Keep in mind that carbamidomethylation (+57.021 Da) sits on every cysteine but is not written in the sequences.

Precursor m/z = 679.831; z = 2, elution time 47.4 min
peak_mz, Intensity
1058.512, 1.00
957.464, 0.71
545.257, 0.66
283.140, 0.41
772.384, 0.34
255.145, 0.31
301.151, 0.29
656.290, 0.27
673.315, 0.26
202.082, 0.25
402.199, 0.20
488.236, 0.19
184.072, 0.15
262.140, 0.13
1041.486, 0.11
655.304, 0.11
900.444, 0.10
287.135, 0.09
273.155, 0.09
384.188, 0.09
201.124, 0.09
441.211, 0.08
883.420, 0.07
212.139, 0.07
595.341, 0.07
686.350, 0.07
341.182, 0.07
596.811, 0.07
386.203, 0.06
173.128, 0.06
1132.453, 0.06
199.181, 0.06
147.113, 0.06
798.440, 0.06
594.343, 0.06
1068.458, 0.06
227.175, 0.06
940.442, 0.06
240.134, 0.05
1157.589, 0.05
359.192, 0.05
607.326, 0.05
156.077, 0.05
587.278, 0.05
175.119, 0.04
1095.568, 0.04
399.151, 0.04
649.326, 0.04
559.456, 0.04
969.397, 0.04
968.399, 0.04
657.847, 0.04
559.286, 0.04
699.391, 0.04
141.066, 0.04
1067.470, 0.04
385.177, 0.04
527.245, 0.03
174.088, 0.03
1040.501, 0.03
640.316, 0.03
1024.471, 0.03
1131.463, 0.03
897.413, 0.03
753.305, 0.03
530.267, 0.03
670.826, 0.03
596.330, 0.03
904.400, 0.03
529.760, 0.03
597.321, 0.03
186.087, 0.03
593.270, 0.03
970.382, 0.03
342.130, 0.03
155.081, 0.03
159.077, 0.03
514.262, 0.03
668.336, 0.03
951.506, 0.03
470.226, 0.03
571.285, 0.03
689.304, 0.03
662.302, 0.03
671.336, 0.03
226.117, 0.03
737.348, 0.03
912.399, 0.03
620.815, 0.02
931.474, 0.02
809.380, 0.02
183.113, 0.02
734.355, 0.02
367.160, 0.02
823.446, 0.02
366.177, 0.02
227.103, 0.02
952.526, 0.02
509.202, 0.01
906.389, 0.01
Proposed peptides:
  [+43.0058]-GTVTGQVQGPEDK [confident, 99%]
Modified residues: carbamylation on the N-terminus; Elemental formula: C55H91N17O23; Monoisotopic mass: 1357.6474 Da; Share of listed intensity explained: 75%; Bonds covered: 10 of 12; Neutral mass: 1357.647 Da; Order taken from the database: G1-T2, P10-E11
Annotated peaks: int TG-H2O (141.066), y1 (147.113), int GP (155.081), int TG (159.077), int TV-CO (173.128), a2 (174.088), int TV-H2O (183.113), b2-H2O (184.072), int GQ (186.087), int TV (201.124), b2 (202.082), int PE (227.103), y2 (262.140), a3 (273.155), b3-H2O (283.140), int TGQ (287.135), b3 (301.151), int PED (342.130), int TVTG (359.192), b4-H2O (384.188), int VTGQ (386.203), int GPED (399.151), b4 (402.199), b5-H2O (441.211), y4-H2O (470.226), y4 (488.236), y5-H2O (527.245), y10++ (529.760), y5 (545.257), a6 (559.286), b6 (587.278), y12-H2O++ (620.815), y6-H2O (655.304), y6-NH3 (656.290), b7-H2O (668.336), parent-H2O++ (670.826), y6 (673.315), b7 (686.350), y7 (772.384), y8-NH3 (883.420), y8 (900.444), y9-NH3 (940.442), y9 (957.464), y10-H2O (1040.501), y10-NH3 (1041.486), y10 (1058.512), y11 (1157.589)

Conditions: The biological source of the sample is Homo sapiens. Sample conditions: strain: NB4; material: cells; medium: RPMI-1640; method: label-free nanoLC-MS/MS, Q Exactive, Top10 HCD. Proteins were proteolysed with trypsin. The spectra were recorded with HCD fragmentation.